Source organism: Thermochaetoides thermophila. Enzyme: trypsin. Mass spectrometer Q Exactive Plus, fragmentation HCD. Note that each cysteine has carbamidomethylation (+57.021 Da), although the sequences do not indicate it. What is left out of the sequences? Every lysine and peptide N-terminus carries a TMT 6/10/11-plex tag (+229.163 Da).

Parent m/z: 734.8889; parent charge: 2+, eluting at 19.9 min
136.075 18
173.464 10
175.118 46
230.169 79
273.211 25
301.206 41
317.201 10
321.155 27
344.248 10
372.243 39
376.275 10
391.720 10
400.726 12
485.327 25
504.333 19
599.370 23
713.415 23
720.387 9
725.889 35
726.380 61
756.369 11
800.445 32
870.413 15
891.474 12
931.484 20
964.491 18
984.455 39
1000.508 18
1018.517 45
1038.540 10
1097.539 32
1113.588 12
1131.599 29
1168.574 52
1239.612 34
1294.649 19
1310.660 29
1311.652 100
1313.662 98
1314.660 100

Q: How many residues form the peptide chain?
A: Its length is 11 residues.

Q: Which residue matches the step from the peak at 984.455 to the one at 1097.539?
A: Spacing 113.084 -> leucine or isoleucine (L/I), residue mass 113.084.

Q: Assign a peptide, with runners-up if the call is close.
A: AALNNSMSLYR, probability 99%

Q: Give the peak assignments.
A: 175.118 = y1, 756.369 = y6, 870.413 = y7, 984.455 = y8, 1097.539 = y9, 1168.574 = y10, 301.206 = b1, 372.243 = b2, 485.327 = b3, 599.370 = b4, 713.415 = b5, 800.445 = b6, 931.484 = b7, 1018.517 = b8, 1131.599 = b9, 321.155 = y2-NH3, 1000.508 = b8-H2O, 1113.588 = b9-H2O, 273.211 = a1, 344.248 = a2, 725.889 = precursor-H2O++, 726.380 = precursor-NH3++, 136.075 = immonium Y, 230.169 = tag ion

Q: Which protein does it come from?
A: Succinate dehydrogenase [ubiquinone] iron-sulfur subunit, mitochondrial (CTHT_0054850, G0SBU7, Chaetomium thermophilum), residues 247 to 257.

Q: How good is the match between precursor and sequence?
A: Expected m/z 734.8926; deviation -5.1 ppm.